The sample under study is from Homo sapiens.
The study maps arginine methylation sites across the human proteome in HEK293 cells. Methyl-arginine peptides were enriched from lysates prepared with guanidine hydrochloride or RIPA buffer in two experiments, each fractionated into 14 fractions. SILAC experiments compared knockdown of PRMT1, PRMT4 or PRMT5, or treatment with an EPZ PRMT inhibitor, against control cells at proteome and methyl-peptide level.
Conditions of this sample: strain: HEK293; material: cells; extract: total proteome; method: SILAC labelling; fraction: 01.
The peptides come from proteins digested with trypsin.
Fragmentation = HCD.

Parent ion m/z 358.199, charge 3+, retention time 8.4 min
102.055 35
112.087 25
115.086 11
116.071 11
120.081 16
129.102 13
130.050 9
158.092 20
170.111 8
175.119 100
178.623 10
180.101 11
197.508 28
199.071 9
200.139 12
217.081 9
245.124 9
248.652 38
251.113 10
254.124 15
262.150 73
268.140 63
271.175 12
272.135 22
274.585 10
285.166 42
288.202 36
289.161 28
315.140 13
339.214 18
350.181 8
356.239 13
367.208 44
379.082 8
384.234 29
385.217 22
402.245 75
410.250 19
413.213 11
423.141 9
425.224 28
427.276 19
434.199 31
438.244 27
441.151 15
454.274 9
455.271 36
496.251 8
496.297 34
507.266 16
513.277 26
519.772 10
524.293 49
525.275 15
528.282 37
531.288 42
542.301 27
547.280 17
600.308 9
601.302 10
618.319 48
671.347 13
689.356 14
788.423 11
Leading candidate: QRVASENLR
Probability correct: 0.99
Modifications: none
Calculated monoisotopic mass: 1071.5785 Da
Share of listed intensity explained: 58%
Backbone bonds with an ion: 7 of 8
Source protein: Nuclear mitotic apparatus protein 1 (NUMA1, Q14980)
Location: 1304-1312
Residues whose order the peaks leave open: Q1-R2
Assigned peaks:
102.055 35 E immonium
112.087 25 R-NH3 immonium
115.086 11 n/a
116.071 11 n/a
120.081 16 n/a
129.102 13 n/a
130.050 9 n/a
158.092 20 y(1)-NH3
170.111 8 n/a
175.119 100 y(1)
178.623 10 n/a
180.101 11 n/a
197.508 28 n/a
199.071 9 SE-H2O internal
200.139 12 n/a
217.081 9 SE internal
245.124 9 n/a
248.652 38 n/a
251.113 10 n/a
254.124 15 n/a
262.150 73 n/a
268.140 63 b(2)-NH3
271.175 12 y(2)-NH3
272.135 22 n/a
274.585 10 n/a
285.166 42 b(2)
288.202 36 y(2)
289.161 28 n/a
315.140 13 n/a
339.214 18 n/a
350.181 8 n/a
356.239 13 a(3)
367.208 44 b(3)-NH3
379.082 8 n/a
384.234 29 b(3)
385.217 22 y(3)-NH3
402.245 75 y(3)
410.250 19 n/a
413.213 11 n/a
423.141 9 n/a
425.224 28 n/a
427.276 19 a(4)
434.199 31 n/a
438.244 27 b(4)-NH3
441.151 15 n/a
454.274 9 n/a
455.271 36 b(4)
496.251 8 n/a
496.297 34 n/a
507.266 16 n/a
513.277 26 y(4)-H2O
519.772 10 n/a
524.293 49 b(5)-H2O
525.275 15 b(5)-NH3
528.282 37 n/a
531.288 42 y(4)
542.301 27 b(5)
547.280 17 n/a
600.308 9 y(5)-H2O
601.302 10 n/a
618.319 48 y(5)
671.347 13 b(6)
689.356 14 y(6)
788.423 11 y(7)